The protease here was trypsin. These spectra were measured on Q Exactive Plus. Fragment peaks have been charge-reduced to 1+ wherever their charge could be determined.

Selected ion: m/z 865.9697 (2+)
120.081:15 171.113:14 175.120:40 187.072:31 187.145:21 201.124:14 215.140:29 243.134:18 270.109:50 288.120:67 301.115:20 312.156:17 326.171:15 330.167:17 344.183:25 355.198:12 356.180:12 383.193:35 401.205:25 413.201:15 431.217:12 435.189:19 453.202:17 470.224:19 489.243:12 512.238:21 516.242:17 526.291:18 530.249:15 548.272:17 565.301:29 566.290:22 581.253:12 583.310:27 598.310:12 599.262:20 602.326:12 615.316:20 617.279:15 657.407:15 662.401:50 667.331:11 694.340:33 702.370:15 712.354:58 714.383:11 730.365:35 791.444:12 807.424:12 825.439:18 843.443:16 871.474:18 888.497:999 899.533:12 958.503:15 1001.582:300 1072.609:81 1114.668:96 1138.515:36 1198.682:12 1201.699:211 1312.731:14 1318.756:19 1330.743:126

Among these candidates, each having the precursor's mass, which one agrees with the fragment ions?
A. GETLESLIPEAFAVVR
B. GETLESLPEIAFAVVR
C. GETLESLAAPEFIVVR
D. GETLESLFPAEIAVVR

Answer: A

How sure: 99%
Interpreted peaks: {"imm F": 120.081, "int. AV": 171.113, "y1": 175.120, "b2": 187.072, "int. TL-CO": 187.145, "int. SL": 201.124, "int. TL": 215.140, "int. LE": 243.134, "b3-H2O": 270.109, "b3": 288.120, "int. LES-H2O": 312.156, "int. ETL-H2O": 326.171, "int. LES": 330.167, "int. ETL": 344.183, "b4-H2O": 383.193, "b4": 401.205, "int. TLES": 431.217, "b5-H2O": 512.238, "b5": 530.249, "int. PEAFAV": 615.316, "b6": 617.279, "y6": 662.401, "a7": 702.370, "b7-H2O": 712.354, "b7": 730.365, "y7": 791.444, "b8-H2O": 825.439, "b8": 843.443, "y8-NH3": 871.474, "y8": 888.497, "y9": 1001.582, "y10": 1114.668, "y11": 1201.699, "y12-H2O": 1312.731, "y12": 1330.743}